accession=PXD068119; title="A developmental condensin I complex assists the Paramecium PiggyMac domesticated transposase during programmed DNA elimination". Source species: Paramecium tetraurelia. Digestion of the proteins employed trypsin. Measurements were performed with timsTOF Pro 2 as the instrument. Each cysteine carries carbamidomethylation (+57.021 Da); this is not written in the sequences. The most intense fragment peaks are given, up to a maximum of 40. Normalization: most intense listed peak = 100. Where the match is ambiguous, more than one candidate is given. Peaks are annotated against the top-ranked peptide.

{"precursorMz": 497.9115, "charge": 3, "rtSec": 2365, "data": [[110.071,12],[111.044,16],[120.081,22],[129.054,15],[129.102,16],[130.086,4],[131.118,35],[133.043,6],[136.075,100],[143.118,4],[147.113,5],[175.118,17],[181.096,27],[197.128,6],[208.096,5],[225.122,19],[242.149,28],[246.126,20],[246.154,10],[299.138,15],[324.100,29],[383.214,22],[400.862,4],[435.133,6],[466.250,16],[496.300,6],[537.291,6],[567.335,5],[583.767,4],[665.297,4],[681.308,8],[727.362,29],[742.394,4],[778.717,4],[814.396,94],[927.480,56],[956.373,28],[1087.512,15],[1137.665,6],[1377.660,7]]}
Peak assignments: 175.118 y1 +R; 246.154 y2 +A; 383.214 y3 +H; 496.300 y4 +I; 567.335 y5 +A; 727.362 y6 +C; 814.396 y7 +S; 927.480 y8 +I; 1087.512 y9 +C; 242.149 b2 +LQ; 681.308 y11-NH3++; 225.122 b2-NH3; 324.100 int. YC; 110.071 immonium H; 133.043 immonium C(cam); 136.075 immonium Y
Suggested sequence: LQYCISCAIHAR
Assignment confidence: confident, 99%
Precursor mass error: +0.3 ppm; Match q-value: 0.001